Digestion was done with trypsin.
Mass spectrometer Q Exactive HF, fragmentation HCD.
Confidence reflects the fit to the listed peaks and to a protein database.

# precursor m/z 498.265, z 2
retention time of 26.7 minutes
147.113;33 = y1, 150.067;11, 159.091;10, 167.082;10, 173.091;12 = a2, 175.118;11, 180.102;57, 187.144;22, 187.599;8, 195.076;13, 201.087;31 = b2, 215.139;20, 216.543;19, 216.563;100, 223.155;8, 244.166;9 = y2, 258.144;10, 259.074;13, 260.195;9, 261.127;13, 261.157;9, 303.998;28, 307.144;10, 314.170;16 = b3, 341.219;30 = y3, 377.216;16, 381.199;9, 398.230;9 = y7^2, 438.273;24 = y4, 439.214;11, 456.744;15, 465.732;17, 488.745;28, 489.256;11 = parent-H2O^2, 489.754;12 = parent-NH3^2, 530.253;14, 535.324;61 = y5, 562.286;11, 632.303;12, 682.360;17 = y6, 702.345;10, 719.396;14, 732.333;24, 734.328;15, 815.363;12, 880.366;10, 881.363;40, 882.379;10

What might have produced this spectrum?
AEIM[+15.9949]PPPPK (confident)

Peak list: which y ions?
y1, y2, y3, y4, y5, y6 and y7.

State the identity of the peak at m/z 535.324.
Identity of m/z 535.324: y5 - the last 5 residues (PPPPK), charge 1+.